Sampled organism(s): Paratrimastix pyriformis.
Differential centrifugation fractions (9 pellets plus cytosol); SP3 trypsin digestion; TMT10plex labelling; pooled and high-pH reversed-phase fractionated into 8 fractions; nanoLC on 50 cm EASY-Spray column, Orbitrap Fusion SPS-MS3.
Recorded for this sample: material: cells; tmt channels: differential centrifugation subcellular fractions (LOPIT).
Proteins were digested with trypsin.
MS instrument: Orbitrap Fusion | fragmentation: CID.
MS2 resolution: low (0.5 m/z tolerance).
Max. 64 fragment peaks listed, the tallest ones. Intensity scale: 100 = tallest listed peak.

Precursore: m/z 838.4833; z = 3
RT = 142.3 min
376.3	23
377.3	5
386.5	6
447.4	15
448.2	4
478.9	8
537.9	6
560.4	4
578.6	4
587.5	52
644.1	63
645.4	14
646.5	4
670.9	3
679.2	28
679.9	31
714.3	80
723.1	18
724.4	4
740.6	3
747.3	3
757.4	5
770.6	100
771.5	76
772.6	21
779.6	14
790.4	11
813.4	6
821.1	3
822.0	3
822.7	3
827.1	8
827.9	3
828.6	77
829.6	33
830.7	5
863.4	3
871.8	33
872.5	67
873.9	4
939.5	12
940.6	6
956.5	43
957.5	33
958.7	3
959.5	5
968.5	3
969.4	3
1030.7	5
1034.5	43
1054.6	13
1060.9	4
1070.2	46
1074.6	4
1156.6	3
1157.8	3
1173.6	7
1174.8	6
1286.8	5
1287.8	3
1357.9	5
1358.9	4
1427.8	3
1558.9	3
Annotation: 376.3 is y1, 377.3 is y1 iso1, 447.4 is y2, 448.2 is y2 iso1, 478.9 is y7²⁺, 560.4 is y3, 587.5 is b9²⁺, 644.1 is b10²⁺, 645.4 is b4, 646.5 is b4 iso1, 679.2 is b11²⁺, 723.1 is b12²⁺, 770.6 is b13-H2O²⁺, 771.5 is y5, 772.6 is y5 iso1, 779.6 is b13²⁺, 813.4 is b6-H2O, 828.6 is y6, 829.6 is y6 iso1, 871.8 is b15²⁺, 939.5 is y7-NH3, 940.6 is y7-NH3 iso1, 956.5 is y7, 957.5 is y7 iso1, 959.5 is b7, 968.5 is b17-H2O²⁺, 1034.5 is b18²⁺, 1074.6 is b8, 1173.6 is b9, 1174.8 is b9 iso1, 1286.8 is b10, 1287.8 is b10 iso1, 1357.9 is b11, 1358.9 is b11 iso1, 1427.8 is b12-NH3
Interpretation: [+229.1629]-TQSVSVQDVLASIQGPNLAK[+229.1629]
Est. probability: 99%
Elemental formula: C104[13C]8H191N27[15N]2O35; Precursor mass error: +0.6 ppm; Cleavages seen: 13 of 19; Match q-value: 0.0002; From protein: Dynein heavy chain 8 (PAPYR_5947, A0ABQ8ULL9); Taxon: Paratrimastix pyriformis; Neutral mass: 2512.428 Da